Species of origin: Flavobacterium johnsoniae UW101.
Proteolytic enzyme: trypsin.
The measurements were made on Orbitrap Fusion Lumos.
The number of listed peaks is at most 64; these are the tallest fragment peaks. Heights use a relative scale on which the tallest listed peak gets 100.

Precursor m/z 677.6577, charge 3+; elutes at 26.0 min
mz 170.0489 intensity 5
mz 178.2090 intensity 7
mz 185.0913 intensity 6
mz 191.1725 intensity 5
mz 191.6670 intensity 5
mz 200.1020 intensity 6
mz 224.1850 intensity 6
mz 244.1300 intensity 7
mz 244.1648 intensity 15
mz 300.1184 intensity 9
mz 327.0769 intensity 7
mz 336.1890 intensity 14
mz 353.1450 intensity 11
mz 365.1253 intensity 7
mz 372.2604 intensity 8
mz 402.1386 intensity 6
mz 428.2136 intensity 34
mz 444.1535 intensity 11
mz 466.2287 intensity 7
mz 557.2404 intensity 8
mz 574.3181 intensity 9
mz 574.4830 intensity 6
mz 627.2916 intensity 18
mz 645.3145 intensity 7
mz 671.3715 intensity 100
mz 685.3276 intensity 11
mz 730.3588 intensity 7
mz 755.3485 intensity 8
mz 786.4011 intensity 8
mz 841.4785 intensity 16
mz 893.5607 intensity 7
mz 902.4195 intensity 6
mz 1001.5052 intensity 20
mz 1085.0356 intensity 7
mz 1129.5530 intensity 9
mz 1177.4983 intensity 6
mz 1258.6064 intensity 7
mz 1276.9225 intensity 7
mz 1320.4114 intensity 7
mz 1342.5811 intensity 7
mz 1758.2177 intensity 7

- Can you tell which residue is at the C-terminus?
  That is lysine (K).

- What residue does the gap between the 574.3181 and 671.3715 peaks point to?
  Subtraction gives 97.0534, which matches the residue mass of proline (P) (97.0528).

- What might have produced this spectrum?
  QTAC[+57.0215]LAQEQC[+57.0215]GIPSDKPK (high)

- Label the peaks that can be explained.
  185.0913 = int. PS; 200.1020 = int. AQ; 244.1300 = int. DK; 244.1648 = y2; 300.1184 = int. PSD; 336.1890 = y6²⁺; 372.2604 = y3; 428.2136 = int. PSDK; 444.1535 = b4-NH3; 557.2404 = b5-NH3; 574.3181 = y5; 627.2916 = b6-H2O; 671.3715 = y6; 685.3276 = y12-NH3²⁺; 755.3485 = b7-H2O; 841.4785 = y8; 1001.5052 = y9; 1258.6064 = y11; 1342.5811 = b12-H2O

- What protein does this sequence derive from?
  Uncharacterized protein (Fjoh_4420, A5FBI7), residues 119 to 136; it is shared, with other genes numbering 1.

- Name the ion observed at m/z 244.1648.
  The ion y2 accounts for m/z 244.1648: the last 2 residues (PK), charge 1+.

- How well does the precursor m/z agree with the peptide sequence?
  m/z calculated: 677.6593. Resulting error: -2.4 ppm.